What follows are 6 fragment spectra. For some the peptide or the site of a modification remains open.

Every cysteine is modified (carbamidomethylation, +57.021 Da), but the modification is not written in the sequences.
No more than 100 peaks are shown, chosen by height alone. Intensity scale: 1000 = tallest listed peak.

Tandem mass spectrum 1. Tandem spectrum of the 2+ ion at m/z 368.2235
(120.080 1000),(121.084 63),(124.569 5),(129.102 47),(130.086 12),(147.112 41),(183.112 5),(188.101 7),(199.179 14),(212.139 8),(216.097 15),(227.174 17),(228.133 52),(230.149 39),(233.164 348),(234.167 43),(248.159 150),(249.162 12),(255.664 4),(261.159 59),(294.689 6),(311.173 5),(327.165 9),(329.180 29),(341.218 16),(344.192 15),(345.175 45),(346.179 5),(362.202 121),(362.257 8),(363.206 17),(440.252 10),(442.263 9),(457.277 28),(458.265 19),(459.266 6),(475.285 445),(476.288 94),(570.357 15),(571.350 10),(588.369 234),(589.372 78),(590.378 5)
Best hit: unassigned

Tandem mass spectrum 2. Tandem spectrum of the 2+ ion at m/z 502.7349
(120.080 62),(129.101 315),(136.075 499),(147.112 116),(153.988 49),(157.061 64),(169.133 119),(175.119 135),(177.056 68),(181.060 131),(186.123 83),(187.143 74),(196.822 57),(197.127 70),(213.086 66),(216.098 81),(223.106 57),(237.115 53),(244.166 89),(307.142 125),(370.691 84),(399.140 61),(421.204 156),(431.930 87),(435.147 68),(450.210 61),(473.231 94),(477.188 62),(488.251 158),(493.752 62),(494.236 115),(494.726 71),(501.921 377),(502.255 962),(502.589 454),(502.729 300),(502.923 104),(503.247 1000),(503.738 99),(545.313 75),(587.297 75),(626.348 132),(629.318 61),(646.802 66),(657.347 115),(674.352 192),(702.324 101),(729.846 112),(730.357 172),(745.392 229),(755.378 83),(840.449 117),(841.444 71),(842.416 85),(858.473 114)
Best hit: unassigned

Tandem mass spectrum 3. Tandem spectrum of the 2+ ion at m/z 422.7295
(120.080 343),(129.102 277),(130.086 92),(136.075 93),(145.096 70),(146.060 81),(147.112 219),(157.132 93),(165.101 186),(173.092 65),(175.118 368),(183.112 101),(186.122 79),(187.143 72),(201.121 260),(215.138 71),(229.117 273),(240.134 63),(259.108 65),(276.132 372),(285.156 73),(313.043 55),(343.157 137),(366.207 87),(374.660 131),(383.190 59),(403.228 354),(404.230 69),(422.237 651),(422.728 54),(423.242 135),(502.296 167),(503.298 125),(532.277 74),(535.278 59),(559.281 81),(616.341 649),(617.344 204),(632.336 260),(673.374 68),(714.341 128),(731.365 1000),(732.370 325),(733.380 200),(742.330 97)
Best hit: IDNVVER (0.85)
Calculated monoisotopic mass: 843.4450 Da
Mass error: -0.7 ppm
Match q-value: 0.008
Species: Caenorhabditis elegans
Labelled peaks: 175.118 = y1+, 201.121 = a2+, 229.117 = b2+, 343.157 = b3+, 403.228 = y3+, 404.230 = y3+ isotope, 422.728 = parent++, 502.296 = y4+, 616.341 = y5+, 617.344 = y5+ isotope, 714.341 = y6-NH3+, 731.365 = y6+, 732.370 = y6+ isotope, 733.380 = y6+ 2nd isotope

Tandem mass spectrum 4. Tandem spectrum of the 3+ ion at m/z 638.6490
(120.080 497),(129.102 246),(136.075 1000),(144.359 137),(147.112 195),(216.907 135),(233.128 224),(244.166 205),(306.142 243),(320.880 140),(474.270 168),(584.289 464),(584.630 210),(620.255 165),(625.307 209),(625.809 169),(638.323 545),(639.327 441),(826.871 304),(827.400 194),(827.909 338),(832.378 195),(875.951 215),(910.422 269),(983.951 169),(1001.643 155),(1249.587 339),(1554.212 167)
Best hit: YPSAFVPNKYDVQEEK (0.90)
Calculated monoisotopic mass: 1912.9207 Da
Mass error: +2.3 ppm
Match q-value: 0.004
Species: Caenorhabditis elegans
Labelled peaks: 120.080 = immonium F, 129.102 = y1-H2O+, 136.075 = immonium Y, 147.112 = y1+, 233.128 = a2+, 306.142 = internal-SAF, 584.289 = b10++, 625.307 = y10++, 625.809 = y10++ isotope, 827.400 = y14++, 827.909 = y14++ isotope, 875.951 = y15++, 910.422 = y7+, 1249.587 = y10+

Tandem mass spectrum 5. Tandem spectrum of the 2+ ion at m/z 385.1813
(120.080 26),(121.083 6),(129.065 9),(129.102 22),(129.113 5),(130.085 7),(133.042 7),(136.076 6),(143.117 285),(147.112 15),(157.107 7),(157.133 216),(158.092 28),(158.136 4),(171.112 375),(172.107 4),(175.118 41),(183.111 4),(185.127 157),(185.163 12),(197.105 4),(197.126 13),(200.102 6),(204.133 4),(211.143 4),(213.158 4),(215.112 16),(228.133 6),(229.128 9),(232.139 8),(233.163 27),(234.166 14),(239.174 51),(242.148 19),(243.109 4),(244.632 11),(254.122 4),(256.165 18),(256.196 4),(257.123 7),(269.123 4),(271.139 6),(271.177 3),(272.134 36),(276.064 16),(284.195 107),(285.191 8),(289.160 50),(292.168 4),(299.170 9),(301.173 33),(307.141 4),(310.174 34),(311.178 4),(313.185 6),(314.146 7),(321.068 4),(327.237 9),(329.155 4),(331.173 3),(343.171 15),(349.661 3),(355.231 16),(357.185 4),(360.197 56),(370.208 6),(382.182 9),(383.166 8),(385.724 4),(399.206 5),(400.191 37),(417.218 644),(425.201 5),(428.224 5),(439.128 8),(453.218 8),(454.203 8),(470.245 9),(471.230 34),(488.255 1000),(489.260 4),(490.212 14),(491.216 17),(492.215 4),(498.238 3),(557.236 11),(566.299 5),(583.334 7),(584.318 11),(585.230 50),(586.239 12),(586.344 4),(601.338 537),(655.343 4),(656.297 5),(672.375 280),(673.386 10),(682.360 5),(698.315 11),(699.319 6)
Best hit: unassigned

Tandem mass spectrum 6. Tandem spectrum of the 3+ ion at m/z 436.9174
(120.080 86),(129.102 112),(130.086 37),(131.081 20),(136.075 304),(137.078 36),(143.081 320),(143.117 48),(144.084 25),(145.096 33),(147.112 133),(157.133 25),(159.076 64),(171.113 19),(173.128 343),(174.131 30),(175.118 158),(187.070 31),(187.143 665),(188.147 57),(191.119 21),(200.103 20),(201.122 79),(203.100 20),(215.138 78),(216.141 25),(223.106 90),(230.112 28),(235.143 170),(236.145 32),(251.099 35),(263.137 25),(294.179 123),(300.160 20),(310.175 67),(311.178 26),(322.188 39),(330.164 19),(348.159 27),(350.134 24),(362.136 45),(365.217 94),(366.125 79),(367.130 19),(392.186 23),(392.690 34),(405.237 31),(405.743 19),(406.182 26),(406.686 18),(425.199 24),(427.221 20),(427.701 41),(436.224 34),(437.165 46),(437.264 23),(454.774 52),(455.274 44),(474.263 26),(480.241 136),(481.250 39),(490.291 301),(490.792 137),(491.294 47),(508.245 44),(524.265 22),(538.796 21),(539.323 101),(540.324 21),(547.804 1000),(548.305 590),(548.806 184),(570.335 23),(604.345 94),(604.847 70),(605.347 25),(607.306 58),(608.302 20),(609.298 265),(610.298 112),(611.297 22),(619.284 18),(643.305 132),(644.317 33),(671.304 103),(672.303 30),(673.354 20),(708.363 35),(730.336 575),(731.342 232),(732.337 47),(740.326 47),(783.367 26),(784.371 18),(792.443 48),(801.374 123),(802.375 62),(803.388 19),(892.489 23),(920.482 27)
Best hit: TLDAVNRPPAVR (0.98)
Calculated monoisotopic mass: 1307.7310 Da
Mass error: -0.5 ppm
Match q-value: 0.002
Species: Caenorhabditis elegans
Labelled peaks: 175.118 = y1+, 187.143 = a2+, 188.147 = a2+ isotope, 215.138 = b2+, 216.141 = b2+ isotope, 330.164 = b3+, 365.217 = internal-PPAV, 405.237 = y7++, 454.774 = y8++, 455.274 = y8++ isotope, 490.291 = y9++, 490.792 = y9++ isotope, 491.294 = y9++ 2nd isotope, 538.796 = y10-H2O++, 539.323 = y5+, 540.324 = y5+ isotope, 547.804 = y10++, 548.305 = y10++ isotope, 548.806 = y10++ 2nd isotope, 604.345 = y11++, 604.847 = y11++ isotope, 605.347 = y11++ 2nd isotope, 792.443 = y7-NH3+

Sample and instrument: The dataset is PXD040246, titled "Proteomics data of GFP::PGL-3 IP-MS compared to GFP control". Derived from Caenorhabditis elegans. Recorded for this sample: material: embryos; treatment: heat stress (26 °C); extract: GFP-Trap immunoprecipitation. The proteins were cleaved with trypsin. Instrument: Orbitrap Exploris 480; fragmentation: HCD.